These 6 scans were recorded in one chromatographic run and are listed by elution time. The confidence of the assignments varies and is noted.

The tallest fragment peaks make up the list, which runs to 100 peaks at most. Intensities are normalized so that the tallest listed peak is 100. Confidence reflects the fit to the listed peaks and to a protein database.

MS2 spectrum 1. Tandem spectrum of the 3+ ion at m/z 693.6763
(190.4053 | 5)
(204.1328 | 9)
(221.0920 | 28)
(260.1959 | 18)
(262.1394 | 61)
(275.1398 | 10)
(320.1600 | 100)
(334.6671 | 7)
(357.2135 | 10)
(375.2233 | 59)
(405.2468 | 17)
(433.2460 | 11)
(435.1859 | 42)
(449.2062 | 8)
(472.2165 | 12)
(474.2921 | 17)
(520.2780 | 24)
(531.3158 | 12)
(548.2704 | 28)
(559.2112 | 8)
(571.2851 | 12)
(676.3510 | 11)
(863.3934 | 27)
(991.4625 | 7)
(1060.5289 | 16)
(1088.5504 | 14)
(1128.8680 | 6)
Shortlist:
  RAEDVPYTGVKPTGGMDTGK | highly likely, 90%
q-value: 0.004 | Organism: Cupriavidus metallidurans
Annotated peaks: {"y2": 204.1328, "y9": 863.3934, "b4": 472.2165, "b5": 571.2851, "b6^2": 334.6671, "b10": 1088.5504}

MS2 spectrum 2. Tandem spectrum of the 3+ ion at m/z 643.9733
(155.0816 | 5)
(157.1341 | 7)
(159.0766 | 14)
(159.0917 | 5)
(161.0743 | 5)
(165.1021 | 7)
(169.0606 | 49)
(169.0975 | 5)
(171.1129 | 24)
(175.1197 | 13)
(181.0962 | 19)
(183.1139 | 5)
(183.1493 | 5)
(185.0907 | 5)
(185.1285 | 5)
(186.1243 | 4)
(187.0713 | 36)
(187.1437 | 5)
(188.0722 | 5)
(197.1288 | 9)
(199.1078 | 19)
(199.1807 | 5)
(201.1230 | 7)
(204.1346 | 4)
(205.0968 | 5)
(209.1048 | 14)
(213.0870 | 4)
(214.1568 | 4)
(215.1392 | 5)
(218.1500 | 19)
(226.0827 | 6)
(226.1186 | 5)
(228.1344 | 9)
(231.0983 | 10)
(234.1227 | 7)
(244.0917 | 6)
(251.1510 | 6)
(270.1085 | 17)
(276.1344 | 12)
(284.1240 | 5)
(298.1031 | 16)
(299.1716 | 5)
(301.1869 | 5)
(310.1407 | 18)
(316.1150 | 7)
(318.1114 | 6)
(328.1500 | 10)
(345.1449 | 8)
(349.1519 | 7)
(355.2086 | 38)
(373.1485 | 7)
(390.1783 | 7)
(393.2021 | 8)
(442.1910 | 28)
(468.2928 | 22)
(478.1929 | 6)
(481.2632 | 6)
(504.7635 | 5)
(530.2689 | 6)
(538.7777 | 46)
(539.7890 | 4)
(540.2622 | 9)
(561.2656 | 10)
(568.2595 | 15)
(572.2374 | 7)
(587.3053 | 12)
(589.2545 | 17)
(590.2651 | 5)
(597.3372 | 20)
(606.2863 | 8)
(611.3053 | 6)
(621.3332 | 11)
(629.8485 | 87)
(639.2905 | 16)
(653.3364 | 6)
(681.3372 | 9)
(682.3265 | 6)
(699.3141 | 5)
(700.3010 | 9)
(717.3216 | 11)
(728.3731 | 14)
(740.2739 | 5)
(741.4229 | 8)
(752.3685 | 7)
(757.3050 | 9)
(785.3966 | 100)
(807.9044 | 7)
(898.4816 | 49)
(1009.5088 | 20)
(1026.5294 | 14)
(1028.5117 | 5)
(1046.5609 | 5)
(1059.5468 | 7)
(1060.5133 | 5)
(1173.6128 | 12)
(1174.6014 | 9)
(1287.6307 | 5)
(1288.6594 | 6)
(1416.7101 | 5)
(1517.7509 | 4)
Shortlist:
  EGEPTENFQLGMELHAK | almost certain, 99%
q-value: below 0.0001 | Organism: Cupriavidus metallidurans
Annotated peaks: {"y2": 218.1500, "y3": 355.2086, "y4": 468.2928, "y5": 597.3372, "y5^2": 299.1716, "y6": 728.3731, "y7": 785.3966, "y7^2": 393.2021, "y8": 898.4816, "y9": 1026.5294, "y10": 1173.6128, "y10^2": 587.3053, "y11": 1287.6307, "y12": 1416.7101, "y13": 1517.7509, "y14^2": 807.9044, "b2": 187.0713, "b3": 316.1150, "b7": 757.3050, "y2-17": 201.1230, "y9-17": 1009.5088, "y9-18^2": 504.7635, "b2-18": 169.0606, "b3-18": 298.1031, "b7-17": 740.2739, "a2": 159.0766, "int. LG": 171.1129, "int. PT-18": 181.0962, "int. PT": 199.1078, "int. HA": 209.1048, "int. TE-18": 213.0870, "int. EN-18": 226.0827, "int. TE": 231.0983, "int. EN": 244.0917, "int. LH": 251.1510, "int. FQ": 276.1344, "int. GEP": 284.1240, "int. EPT-18": 310.1407, "int. GME": 318.1114, "int. EPT": 328.1500, "int. NFQ": 390.1783, "int. PTEN": 442.1910, "int. PTENFQ": 717.3216, "b2 13C": 188.0722}

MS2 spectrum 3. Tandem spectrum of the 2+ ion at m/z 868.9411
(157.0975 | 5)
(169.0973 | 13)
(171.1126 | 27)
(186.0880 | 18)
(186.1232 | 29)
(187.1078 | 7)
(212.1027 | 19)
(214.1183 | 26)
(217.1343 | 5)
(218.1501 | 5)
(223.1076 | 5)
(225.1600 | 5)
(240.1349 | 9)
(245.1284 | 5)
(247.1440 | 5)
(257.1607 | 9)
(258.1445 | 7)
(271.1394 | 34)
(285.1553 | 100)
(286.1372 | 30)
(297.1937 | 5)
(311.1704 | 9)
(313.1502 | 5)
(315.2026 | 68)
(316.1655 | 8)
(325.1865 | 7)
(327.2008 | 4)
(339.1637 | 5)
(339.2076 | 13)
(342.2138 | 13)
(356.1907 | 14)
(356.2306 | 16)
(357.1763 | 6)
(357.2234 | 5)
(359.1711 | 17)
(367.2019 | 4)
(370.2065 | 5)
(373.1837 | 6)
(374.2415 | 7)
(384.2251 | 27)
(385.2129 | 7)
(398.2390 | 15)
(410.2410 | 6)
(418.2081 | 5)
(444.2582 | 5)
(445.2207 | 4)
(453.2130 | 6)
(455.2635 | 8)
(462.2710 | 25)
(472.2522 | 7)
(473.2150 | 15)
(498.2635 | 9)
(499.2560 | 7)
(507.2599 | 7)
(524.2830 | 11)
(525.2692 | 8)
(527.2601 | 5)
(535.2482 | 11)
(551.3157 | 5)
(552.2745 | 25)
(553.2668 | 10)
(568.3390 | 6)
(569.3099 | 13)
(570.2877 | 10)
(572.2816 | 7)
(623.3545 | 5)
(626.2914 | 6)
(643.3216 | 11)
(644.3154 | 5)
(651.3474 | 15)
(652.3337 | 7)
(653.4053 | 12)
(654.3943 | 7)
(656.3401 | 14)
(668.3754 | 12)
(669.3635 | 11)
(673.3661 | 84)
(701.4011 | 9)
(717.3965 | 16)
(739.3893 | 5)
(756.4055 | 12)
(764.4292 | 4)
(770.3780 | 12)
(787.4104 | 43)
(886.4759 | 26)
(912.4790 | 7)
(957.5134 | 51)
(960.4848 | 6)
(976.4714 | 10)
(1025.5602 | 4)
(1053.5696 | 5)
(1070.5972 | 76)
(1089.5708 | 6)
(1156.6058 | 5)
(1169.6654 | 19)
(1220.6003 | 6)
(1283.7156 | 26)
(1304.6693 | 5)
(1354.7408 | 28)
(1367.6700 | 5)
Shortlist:
  VGNVFMIGSDPM(ox)VVQK | more likely than not, 80%
  VGNVFM(ox)IGSDPMVVQK | less likely, 5%
Positional isomers that this scan does not fully resolve.
Organism: Cupriavidus metallidurans
Annotated peaks under the best match: {"y3": 374.2415, "y6": 717.3965, "y9": 976.4714, "y10": 1089.5708, "y11": 1220.6003, "y12": 1367.6700, "b2": 157.0975, "b3": 271.1394, "b4": 370.2065, "y2-18": 257.1607, "y2-17": 258.1445, "y3-18": 356.2306, "y9-64": 912.4790, "y10-64": 1025.5602, "y11-64": 1156.6058, "a4": 342.2138}

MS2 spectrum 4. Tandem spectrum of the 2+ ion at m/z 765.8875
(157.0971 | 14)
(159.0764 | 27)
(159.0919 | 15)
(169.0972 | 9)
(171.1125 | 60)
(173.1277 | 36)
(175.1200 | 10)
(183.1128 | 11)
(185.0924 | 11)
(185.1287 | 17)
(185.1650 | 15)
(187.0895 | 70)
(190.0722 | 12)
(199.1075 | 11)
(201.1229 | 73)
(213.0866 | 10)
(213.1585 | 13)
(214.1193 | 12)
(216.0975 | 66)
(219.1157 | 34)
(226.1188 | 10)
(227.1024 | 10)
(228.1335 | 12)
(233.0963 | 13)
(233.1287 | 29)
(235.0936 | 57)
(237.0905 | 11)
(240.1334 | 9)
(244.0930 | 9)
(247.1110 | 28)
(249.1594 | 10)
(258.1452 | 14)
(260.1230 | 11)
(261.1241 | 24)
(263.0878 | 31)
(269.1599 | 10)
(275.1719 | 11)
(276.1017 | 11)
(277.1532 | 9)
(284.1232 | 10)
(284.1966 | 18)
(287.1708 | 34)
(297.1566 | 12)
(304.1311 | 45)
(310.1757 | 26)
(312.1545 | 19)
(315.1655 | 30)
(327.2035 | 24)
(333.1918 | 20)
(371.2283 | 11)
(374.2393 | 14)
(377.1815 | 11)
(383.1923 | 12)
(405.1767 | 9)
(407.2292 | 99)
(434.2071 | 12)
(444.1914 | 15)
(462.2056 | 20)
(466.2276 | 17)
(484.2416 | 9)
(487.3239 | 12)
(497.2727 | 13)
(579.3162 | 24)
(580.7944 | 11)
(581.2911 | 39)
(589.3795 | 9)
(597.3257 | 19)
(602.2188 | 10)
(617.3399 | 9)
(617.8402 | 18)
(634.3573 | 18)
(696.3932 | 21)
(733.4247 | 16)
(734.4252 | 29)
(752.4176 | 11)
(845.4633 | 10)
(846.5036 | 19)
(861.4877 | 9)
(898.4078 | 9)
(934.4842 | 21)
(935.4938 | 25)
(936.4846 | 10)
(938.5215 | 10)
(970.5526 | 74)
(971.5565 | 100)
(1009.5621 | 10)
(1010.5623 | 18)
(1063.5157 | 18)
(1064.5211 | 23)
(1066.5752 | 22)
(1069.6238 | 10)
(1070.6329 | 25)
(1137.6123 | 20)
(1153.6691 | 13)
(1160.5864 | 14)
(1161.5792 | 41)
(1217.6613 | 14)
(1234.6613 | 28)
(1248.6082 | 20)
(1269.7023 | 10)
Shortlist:
  MMTGTYIVNIPYK | highly likely, 90%
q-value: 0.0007 | Organism: Cupriavidus metallidurans
Annotated peaks: {"y2": 310.1757, "y3": 407.2292, "y5": 634.3573, "y6": 733.4247, "y7": 846.5036, "y8": 1009.5621, "b2": 263.0878, "a2": 235.0936}
Looks chimeric with: SAGVM(ox)VPDVATLVQK (2+), giving b2 159.0764, b3 216.0975, y2 275.1719, b4 315.1655, y3 374.2393, y4 487.3239, y9 970.5526, y10 1069.6238

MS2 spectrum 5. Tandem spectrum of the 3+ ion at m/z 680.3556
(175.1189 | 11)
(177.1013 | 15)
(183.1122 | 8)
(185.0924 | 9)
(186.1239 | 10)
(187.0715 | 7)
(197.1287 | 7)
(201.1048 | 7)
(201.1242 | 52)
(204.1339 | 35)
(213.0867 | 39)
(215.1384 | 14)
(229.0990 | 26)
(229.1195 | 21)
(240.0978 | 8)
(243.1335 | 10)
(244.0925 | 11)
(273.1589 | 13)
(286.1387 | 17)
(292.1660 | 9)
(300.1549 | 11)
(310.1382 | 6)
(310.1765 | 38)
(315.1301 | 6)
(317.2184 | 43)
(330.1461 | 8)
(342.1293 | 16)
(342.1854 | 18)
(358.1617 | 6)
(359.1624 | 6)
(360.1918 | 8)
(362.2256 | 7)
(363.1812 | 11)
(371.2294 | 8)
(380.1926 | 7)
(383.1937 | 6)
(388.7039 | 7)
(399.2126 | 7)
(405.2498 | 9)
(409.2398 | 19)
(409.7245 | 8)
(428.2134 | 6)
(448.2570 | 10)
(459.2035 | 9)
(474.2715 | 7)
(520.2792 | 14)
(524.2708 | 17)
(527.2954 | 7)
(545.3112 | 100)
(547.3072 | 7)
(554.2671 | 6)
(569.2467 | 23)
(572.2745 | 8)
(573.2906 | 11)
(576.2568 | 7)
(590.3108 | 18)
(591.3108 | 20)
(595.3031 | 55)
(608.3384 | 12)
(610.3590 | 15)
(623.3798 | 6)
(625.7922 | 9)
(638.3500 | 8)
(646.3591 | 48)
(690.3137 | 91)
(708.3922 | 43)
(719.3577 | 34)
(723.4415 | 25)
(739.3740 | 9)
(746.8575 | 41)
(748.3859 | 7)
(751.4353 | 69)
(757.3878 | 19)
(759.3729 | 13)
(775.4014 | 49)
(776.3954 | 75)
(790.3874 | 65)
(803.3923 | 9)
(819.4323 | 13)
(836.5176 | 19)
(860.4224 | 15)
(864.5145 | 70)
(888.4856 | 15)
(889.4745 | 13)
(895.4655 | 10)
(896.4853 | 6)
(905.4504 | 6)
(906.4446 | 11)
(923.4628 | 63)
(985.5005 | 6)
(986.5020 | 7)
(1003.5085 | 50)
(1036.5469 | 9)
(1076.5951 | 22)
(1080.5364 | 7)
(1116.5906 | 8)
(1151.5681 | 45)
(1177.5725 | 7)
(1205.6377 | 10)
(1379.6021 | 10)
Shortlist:
  KYLDAQGFIDIETPMLGK | almost certain, 99%
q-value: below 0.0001 | Organism: Cupriavidus metallidurans
Annotated peaks: {"y2": 204.1339, "y3": 317.2184, "y4": 448.2570, "y5": 545.3112, "y5^2": 273.1589, "y6": 646.3591, "y7": 775.4014, "y8": 888.4856, "y9": 1003.5085, "y10": 1116.5906, "b2": 292.1660, "b3": 405.2498, "b4": 520.2792, "b5": 591.3108, "b6^2": 360.1918, "b7": 776.3954, "b7^2": 388.7039, "b8": 923.4628, "b9": 1036.5469, "b10": 1151.5681, "y2-18": 186.1239, "y7-18": 757.3878, "y9-18": 985.5005, "b7-17": 759.3729, "b8-18": 905.4504, "b8-17": 906.4446, "a8": 895.4655, "int. LDA": 300.1549, "int. DAQ": 315.1301, "int. TPM": 330.1461, "int. PML": 342.1854, "int. DIE": 358.1617, "int. LDAQ": 428.2134, "y9-18 13C": 986.5020}

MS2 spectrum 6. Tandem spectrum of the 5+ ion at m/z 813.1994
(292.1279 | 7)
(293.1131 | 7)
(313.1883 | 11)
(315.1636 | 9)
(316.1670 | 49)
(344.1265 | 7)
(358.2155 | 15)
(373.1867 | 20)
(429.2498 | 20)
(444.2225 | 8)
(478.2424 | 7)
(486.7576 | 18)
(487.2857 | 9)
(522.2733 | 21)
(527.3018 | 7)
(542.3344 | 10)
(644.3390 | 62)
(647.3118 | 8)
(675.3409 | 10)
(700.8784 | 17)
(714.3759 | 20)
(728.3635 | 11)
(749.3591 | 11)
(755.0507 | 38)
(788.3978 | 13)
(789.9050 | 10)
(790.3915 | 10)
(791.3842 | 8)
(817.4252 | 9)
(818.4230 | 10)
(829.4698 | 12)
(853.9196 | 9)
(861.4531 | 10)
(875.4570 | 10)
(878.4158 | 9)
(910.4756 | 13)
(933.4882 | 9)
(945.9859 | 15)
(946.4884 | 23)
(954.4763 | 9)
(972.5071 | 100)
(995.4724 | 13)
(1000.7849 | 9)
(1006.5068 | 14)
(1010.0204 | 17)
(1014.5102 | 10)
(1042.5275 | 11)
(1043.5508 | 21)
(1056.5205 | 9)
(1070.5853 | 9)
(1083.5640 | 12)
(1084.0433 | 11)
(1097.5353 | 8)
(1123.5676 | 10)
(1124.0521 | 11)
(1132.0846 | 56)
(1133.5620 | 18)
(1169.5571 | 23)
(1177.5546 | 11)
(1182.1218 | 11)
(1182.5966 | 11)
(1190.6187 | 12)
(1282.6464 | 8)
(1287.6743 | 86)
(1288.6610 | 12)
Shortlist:
  ILMLAGDFAEDYETMVPFQALQMVGHTVHAVC(cam)PDKK | highly likely, 90%
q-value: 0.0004 | Organism: Cupriavidus metallidurans
Annotated peaks: {"y4": 487.2857, "y5": 647.3118, "y7": 817.4252, "y8": 954.4763, "y14^2": 789.9050, "y15^2": 853.9196, "y16^2": 910.4756, "y17^2": 945.9859, "y18^2": 1010.0204, "y19^2": 1083.5640, "y20^2": 1132.0846, "y20^3": 755.0507, "b3": 358.2155, "b5": 542.3344, "b7": 714.3759, "b8": 861.4531, "y5-18^2": 315.1636, "y6-18": 728.3635, "y20-17^2": 1123.5676, "y23-18^2": 1288.6610, "int. QAL": 313.1883, "int. MLA": 316.1670, "int. PFQ": 373.1867, "int. LMLA": 429.2498, "int. PFQA": 444.2225, "y7 13C": 818.4230, "y17^2 13C": 946.4884}
Looks chimeric with: LIIPFAPGGTTDIVGR (2+), giving y9 875.4570, y10 972.5071, y11 1043.5508, y12 1190.6187, y13 1287.6743

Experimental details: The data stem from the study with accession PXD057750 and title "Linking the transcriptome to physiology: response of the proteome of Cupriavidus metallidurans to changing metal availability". Sampled organism(s): Cupriavidus metallidurans CH34. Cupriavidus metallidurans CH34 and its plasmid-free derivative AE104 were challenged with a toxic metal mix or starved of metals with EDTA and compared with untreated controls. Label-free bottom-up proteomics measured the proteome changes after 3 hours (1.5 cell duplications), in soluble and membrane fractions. Sample details: medium: Tris-buffered mineral salt medium with sodium gluconate. The proteins had been digested by trypsin. MS2 spectra: HCD, acquired on Orbitrap Exploris 480.